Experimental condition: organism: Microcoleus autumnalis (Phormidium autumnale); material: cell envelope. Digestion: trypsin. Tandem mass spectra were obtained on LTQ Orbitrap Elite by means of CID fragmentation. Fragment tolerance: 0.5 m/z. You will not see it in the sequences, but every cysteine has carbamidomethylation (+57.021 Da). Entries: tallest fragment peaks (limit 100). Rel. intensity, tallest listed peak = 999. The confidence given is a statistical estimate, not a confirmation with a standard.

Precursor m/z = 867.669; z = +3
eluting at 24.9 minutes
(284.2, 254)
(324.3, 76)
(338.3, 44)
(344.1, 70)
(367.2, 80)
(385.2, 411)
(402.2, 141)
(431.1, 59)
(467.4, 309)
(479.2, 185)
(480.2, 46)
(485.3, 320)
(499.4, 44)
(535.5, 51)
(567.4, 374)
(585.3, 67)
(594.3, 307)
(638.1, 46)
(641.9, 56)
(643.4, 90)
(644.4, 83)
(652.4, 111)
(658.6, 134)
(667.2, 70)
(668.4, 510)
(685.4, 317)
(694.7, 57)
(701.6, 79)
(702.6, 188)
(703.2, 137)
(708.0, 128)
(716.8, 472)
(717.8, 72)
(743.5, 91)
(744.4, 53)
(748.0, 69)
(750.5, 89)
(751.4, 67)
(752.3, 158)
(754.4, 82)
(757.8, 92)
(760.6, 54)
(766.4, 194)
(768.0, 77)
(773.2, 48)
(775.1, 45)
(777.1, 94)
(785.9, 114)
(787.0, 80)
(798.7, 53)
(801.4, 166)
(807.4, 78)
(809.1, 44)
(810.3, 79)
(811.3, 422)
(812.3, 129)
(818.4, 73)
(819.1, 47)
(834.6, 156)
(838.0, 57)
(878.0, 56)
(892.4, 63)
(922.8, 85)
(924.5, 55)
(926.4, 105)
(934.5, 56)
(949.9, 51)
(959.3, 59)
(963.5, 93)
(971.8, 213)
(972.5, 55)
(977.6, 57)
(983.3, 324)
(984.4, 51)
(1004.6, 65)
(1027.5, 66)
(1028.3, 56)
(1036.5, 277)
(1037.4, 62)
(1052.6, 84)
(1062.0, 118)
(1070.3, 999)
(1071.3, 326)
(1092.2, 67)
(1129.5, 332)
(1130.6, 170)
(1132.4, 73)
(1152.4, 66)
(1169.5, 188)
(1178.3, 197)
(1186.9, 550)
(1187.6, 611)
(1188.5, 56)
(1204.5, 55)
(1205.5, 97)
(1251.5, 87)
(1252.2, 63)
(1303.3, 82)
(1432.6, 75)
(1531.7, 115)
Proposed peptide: VEDGEECDDRNLVSGDGCN[Deamidated]GSCR
Match confidence: 0.98
Other candidates: nothing close
Monoisotopic mass: 2599.9810 Da | Matched intensity: 44% | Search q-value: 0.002 | Protein match: Lipoprotein (MXAN_2290, Q1DA12) | Neutral mass: 2599.985 Da | Residues the ladder does not order: G4-E5, C7-D9, R10-N11, G20-R23
Annotated peaks: {"479.2": "y(4)", "594.3": "y(5)", "754.4": "y(6)", "811.3": "y(7)", "926.4": "y(8)", "983.3": "y(9)", "1070.3": "y(10)", "1169.5": "y(11)", "585.3": "y(11)^2", "641.9": "y(12)^2", "777.1": "y(14)^2", "971.8": "y(17)^2", "1036.5": "y(18)^2", "1129.5": "y(20)^2", "1186.9": "y(21)^2", "1251.5": "y(22)^2", "344.1": "b(3)", "1432.6": "b(12)", "716.8": "b(12)^2", "1531.7": "b(13)", "766.4": "b(13)^2", "924.5": "b(17)^2", "1004.6": "b(18)^2", "1062.0": "b(19)^2", "1152.4": "y(11)-NH3", "757.8": "b(13)-NH3^2 or b(13)-H2O^2", "834.6": "y(15)^2 or y(22)^3", "480.2": "y(4) iso1", "812.3": "y(7) iso1", "984.4": "y(9) iso1", "1071.3": "y(10) iso1"}